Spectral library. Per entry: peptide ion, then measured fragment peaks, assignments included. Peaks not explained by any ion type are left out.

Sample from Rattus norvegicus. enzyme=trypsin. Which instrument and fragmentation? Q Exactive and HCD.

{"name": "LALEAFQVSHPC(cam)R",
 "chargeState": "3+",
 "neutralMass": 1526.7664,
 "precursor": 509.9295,
 "mz_values": [157.134,158.093,159.113,173.093,175.119,185.129,187.108,191.118,200.139,201.088,215.139,219.114,228.136,243.134,276.134,296.159,298.214,314.171,330.146,335.151,347.172,348.157,415.178,432.202,433.701,446.241,551.266,569.258,606.789,615.789,656.292,672.325,755.360,866.394,883.419,1030.486,1101.534],
 "intensity_values": [1000,54,101,82,237,782,62,185,54,171,337,115,53,374,253,40,57,303,55,41,144,43,80,862,48,38,108,354,49,62,803,57,613,108,377,209,158],
 "label": ["a2+","y1-NH3+","internal VS-CO","internal EA-CO","y1+","b2+","internal VS","internal AF-CO","internal QV-CO","internal EA","internal LE-CO","internal AF","internal QV","internal LE","internal FQ","internal ALE-H2O","b3+","internal ALE","internal EAF-H2O","y2+","internal AFQ","internal EAF","y3-NH3+","y3+","y7-NH3++","internal AFQV","y9++","y4+","y10-H2O++","y10++","y5+","y11++","y6+","y7-NH3+","y7+","y8+","y9+"]}
ID confidence: 99%

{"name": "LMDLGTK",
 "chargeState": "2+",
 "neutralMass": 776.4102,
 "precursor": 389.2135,
 "mz_values": [147.113,159.077,201.123,217.137,229.118,230.151,245.133,247.075,248.161,286.140,287.172,305.182,360.159,387.188,400.256,417.181,418.266,515.282,533.293,646.324,664.333],
 "intensity_values": [443,69,189,708,134,84,91,62,261,88,95,485,63,79,46,32,628,76,951,90,1000],
 "label": ["y1+","internal GT","y4-NH3++","a2+","internal DL","y2-H2O+","b2+","internal MD","y2+","internal DLG","y3-H2O+","y3+","b3+","internal DLGT","y4-H2O+","internal MDLG","y4+","y5-H2O+","y5+","y6-H2O+","y6+"]}
ID confidence: 99%

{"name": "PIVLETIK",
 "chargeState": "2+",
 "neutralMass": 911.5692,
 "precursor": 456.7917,
 "mz_values": [147.113,183.149,185.165,211.144,213.160,237.134,260.197,310.211,361.245,443.247,552.341,603.370,702.436,815.520],
 "intensity_values": [404,1000,271,431,120,213,138,100,66,89,89,260,516,178],
 "label": ["y1+","a2+","internal IV-CO","b2+","internal IV","y4-NH3++","y2+","b3+","y3+","internal VLET","b5+","y5+","y6+","y7+"]}
ID confidence: 99%